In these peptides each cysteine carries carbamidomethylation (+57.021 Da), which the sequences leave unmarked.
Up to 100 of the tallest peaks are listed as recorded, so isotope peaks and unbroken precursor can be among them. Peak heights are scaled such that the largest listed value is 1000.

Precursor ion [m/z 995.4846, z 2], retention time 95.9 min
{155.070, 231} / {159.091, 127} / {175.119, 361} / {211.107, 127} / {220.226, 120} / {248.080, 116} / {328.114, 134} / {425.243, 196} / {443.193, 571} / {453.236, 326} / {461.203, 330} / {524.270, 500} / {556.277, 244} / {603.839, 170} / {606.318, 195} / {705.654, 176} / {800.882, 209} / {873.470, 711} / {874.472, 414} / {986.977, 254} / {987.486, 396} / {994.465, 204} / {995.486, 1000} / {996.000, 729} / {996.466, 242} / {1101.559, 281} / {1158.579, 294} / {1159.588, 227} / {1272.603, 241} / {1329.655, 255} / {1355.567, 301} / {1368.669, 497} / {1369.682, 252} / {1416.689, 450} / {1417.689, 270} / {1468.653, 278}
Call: (-17.03)-QVYSLSGNGPMPGLHFFR
Estimated confidence: confident, 99%
Monoisotopic mass: 1988.9567 Da
Intensity explained: 56%
Neutral mass: 1988.955 Da
Stretches of unproven order: Q1-V2, Y3-S4, G7-N8, P10-M11, P12-L14, H15-F17
Fragment annotation:
ion	m/z
p++	995.486
y7	873.470
b4-H2O	443.193
y13	1416.689
y7 iso1	874.472
y8-NH3	987.486
y1	175.119
b4	461.203
y10	1158.579
y9	1101.559
y13 iso1	1417.689
y12	1329.655
p-NH3++	986.977
b5-H2O	556.277
y10 iso1	1159.588
y4	606.318
b2	211.107

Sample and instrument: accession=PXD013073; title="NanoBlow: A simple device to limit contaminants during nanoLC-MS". Derived from Mus musculus. Sample details: material: brain tryptic digest; dose: 100 ng peptide injected. Protease: trypsin. Acquired on Q Exactive with HCD.